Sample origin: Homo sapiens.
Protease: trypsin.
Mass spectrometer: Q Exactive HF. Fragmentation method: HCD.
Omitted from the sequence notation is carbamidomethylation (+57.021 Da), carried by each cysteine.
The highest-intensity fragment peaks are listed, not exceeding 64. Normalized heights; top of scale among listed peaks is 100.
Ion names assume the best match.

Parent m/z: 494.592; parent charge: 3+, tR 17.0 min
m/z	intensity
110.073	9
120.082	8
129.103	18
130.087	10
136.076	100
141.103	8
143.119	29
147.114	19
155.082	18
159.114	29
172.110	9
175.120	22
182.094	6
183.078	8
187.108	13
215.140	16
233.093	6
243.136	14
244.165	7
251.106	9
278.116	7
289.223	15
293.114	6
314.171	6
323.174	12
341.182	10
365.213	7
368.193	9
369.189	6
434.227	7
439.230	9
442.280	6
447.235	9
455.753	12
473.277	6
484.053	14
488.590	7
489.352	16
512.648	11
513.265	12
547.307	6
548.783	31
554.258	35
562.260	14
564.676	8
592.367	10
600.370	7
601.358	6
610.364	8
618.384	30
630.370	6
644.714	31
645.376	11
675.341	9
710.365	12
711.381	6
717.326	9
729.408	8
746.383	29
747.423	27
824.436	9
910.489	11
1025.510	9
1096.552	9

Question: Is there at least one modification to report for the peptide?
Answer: Yes, report methylation on K12.

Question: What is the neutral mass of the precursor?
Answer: The neutral mass is 1480.754 Da, from (m/z − 1.00728) × 3.

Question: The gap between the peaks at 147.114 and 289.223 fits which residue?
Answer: For a gap of 142.109, the match is lysine (K) with methylation, with residue mass 142.111.

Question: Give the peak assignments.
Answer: 136.076 -> imm(Y), 554.258 -> b6-H2O+, 548.783 -> y9++, 618.384 -> y5+, 159.114 -> int. SV-CO, 747.423 -> y6+, 147.114 -> y1+, 129.103 -> y1-H2O+, 289.223 -> y2+, 187.108 -> int. SV, 455.753 -> y7++, 513.265 -> y8++, 910.489 -> y7+, 130.087 -> y1-NH3+, 368.193 -> b4-H2O+, 439.230 -> b5-H2O+, 447.235 -> y7-NH3++, 172.110 -> a2+, 717.326 -> b7-H2O+, 1025.510 -> y8+, 1096.552 -> y9+, 729.408 -> y6-H2O+, 183.078 -> b2-NH3+, 600.370 -> y5-H2O+, 488.590 -> prec-H2O+++, 365.213 -> y6-H2O++, 182.094 -> b2-H2O+, 601.358 -> y5-NH3+, 293.114 -> int. YE

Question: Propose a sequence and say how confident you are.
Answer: {"QASVADYEETVK[+14.0157]K": 0.90}

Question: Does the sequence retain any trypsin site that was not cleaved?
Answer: Zero.